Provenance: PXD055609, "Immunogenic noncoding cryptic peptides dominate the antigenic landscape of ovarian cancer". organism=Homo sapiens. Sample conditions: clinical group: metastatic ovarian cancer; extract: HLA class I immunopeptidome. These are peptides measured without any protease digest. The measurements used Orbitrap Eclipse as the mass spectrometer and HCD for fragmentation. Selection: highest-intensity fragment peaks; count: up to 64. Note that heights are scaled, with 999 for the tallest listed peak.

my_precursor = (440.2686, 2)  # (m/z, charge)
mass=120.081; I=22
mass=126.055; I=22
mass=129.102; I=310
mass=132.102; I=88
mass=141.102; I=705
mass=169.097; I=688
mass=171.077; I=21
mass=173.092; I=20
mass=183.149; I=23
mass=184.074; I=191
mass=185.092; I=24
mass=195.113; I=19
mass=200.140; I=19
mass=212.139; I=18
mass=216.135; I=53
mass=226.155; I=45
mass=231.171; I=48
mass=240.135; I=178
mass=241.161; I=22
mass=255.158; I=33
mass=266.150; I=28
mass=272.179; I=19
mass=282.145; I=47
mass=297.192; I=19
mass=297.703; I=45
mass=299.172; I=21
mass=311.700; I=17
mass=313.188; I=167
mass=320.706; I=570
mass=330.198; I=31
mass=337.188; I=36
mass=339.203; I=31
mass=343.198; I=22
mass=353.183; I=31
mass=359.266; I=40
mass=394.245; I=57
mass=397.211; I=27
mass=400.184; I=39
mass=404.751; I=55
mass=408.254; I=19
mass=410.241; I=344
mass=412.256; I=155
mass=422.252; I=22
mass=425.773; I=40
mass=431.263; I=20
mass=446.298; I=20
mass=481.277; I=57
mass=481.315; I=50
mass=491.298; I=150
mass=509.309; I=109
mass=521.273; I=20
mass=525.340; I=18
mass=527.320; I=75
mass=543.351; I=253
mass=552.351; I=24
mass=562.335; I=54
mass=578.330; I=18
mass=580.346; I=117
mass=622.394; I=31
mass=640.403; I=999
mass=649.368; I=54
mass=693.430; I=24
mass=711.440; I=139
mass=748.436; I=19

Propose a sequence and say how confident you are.
APAPPSKVI
Confidence: 99%

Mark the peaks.
640.403 y6; 141.102 a2; 169.097 b2; 320.706 y6^2+; 410.241 internal PPSK; 543.351 y5; 240.135 b3; 313.188 internal PSK; 412.256 internal PSKV; 711.440 y7; 509.309 internal PPSKV; 132.102 y1; 404.751 y8^2+; 649.368 b7; 216.135 internal SK; 231.171 y2; 282.145 internal PPS; 359.266 y3; 337.188 b4; 353.183 internal APPS; 622.394 y6-18; 266.150 internal PAP; 185.092 internal PS; 693.430 y7-18; 446.298 y4; 431.263 p-18^2+; 521.273 b6; 748.436 b8; 272.179 y5^2+; 195.113 internal PP; 212.139 a3; 525.340 y5-18; 578.330 internal PAPPSK; 311.700 y6-18^2+